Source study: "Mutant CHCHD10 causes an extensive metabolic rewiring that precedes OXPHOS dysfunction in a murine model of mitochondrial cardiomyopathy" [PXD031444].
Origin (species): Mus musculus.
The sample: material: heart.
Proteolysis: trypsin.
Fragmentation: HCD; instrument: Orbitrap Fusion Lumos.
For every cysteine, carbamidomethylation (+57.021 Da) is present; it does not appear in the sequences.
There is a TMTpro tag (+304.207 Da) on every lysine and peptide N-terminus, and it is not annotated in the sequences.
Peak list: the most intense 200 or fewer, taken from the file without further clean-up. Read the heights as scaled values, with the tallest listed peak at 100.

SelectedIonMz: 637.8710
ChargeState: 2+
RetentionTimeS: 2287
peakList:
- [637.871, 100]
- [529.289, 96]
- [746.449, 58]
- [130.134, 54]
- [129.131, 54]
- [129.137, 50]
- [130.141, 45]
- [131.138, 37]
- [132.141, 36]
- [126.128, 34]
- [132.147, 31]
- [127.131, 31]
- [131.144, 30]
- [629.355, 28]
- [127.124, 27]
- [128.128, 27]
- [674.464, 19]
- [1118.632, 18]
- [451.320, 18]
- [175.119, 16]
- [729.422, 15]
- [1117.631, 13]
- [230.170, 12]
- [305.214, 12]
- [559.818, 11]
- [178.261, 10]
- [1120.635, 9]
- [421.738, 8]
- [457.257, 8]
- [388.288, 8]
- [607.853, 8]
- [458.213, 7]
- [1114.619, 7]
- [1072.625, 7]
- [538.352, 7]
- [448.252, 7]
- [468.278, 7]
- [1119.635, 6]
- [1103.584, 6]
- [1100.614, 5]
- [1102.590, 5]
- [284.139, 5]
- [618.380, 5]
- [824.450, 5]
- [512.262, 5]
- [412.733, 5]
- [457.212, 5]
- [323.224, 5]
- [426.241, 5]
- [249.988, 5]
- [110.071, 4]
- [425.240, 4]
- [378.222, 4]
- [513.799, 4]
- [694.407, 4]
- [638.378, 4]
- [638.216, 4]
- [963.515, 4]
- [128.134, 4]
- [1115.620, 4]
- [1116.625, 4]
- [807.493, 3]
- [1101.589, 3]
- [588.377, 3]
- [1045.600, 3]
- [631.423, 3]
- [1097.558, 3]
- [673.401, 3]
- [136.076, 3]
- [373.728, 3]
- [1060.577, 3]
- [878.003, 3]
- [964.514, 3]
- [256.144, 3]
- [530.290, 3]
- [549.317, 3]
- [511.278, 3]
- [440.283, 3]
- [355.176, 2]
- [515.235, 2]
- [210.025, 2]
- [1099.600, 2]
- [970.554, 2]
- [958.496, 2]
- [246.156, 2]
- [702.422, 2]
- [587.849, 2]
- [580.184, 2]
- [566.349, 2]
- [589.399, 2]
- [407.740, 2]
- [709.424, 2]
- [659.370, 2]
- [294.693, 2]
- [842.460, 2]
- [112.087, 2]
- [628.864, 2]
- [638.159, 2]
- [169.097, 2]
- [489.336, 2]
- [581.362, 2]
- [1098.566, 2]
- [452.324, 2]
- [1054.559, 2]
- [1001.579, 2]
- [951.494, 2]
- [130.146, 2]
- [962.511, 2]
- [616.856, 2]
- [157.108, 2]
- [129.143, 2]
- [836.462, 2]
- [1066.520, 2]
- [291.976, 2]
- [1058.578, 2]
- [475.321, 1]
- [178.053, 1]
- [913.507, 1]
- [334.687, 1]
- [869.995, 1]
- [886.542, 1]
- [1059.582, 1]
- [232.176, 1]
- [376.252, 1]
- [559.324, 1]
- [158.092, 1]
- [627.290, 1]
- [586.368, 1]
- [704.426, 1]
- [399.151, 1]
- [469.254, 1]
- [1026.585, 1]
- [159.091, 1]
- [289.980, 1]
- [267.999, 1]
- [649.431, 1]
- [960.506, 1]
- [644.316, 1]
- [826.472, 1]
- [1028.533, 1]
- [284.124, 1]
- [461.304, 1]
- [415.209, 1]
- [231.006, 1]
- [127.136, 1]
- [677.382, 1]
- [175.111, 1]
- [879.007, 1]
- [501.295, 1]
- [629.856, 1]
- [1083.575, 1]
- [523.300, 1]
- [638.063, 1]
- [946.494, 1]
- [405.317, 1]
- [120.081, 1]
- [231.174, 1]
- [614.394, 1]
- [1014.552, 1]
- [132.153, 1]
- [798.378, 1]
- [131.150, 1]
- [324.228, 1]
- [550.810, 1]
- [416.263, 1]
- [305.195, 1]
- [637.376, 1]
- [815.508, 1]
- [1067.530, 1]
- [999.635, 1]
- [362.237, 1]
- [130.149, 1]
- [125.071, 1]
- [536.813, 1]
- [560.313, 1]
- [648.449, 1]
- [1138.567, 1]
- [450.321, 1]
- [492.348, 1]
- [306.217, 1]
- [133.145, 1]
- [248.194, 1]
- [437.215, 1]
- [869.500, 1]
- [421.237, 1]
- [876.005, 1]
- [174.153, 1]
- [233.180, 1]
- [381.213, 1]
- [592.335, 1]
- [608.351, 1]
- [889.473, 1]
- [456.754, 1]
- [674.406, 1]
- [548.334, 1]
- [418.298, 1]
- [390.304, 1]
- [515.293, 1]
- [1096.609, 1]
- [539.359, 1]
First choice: GLRDPWAR
Reliability: almost certain, 99%
Chemical formula: C51[13C]7H92N16[15N]2O14
Calculated monoisotopic mass: 1273.7216 Da
Cleavages seen: 6 of 7
Protein: NADH dehydrogenase [ubiquinone] 1 beta subcomplex subunit 3 (Ndufb3, Q9CQZ6)
Position in protein: 46-53
Organism: Mus musculus
Matched peaks:
112.087: imm(R-NH3)
126.128: reporter ion
127.124: reporter ion
127.131: reporter ion
127.136: reporter ion
128.128: reporter ion
128.134: reporter ion
129.131: reporter ion
129.137: reporter ion
129.143: reporter ion
130.134: reporter ion
130.141: reporter ion
130.146: reporter ion
131.138: reporter ion
131.144: reporter ion
131.150: reporter ion
132.141: reporter ion
132.147: reporter ion
132.153: reporter ion
133.145: reporter ion
157.108: y1-H2O
158.092: y1-NH3
159.091: imm(W)
175.119: y1
246.156: y2
256.144: int. PW-CO
284.139: int. PW
305.214: cleaved tag
306.217: cleaved tag M+1
355.176: int. PWA
362.237: b1
373.728: b4^2+
415.209: y3-NH3
448.252: y7-H2O^2+
457.257: y7^2+
475.321: b2
511.278: y4-H2O
512.262: y4-NH3
515.293: b6^2+
529.289: y4
530.290: y4 M+1
550.810: b7^2+
614.394: b3-NH3
627.290: y5-NH3
628.864: precursor-H2O^2+
629.355: precursor-NH3^2+
629.856: precursor-NH3^2+ M+1
631.423: b3
637.871: precursor^2+
644.316: y5
729.422: b4-NH3
746.449: b4
826.472: b5-NH3
913.507: y7
1072.625: a7
1100.614: b7
Further peaks fit a co-eluting peptide: ALEHSALAINHK [z=3] - y1 451.320, b2 489.336, y2 588.377, b3 618.380, y3 702.422, y4 815.508, y5 886.542, y6 999.635, b7 1026.585